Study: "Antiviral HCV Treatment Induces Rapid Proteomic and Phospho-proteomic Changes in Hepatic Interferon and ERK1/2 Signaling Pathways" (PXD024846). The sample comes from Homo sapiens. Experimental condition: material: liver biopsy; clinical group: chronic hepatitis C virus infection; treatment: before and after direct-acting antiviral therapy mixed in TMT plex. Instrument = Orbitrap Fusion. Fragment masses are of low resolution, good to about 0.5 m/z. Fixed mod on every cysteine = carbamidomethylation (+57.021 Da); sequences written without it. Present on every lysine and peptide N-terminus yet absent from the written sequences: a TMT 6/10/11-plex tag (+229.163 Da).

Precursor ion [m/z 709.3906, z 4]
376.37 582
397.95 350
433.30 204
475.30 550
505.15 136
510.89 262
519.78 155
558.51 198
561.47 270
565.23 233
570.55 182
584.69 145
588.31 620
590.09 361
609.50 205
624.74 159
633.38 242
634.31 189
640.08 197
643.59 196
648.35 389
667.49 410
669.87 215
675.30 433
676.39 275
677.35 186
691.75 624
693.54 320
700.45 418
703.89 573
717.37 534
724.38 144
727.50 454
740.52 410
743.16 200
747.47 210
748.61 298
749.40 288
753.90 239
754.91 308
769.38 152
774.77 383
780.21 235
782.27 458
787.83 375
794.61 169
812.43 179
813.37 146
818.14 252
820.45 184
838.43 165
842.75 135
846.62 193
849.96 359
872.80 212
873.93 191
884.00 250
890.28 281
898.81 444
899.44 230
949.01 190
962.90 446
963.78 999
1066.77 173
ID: AQS(ph)LLSTDREASIDILHSIVK
Confidence: leaning
Other contenders: AQSLLSTDREAS(ph)IDILHSIVK (doubtful); AQSLLS(ph)TDREASIDILHSIVK (doubtful)
Positional isomers that this scan does not fully resolve.
Species: Homo sapiens
Marked peaks, taking the likeliest candidate: 376.37 (y1); 475.30 (y2); 588.31 (y3); 675.30 (y4); 812.43 (y5); 963.78 (y15++); 898.81 (b14++); 724.38 (b5-H3PO4); 849.96 (b14-H3PO4++)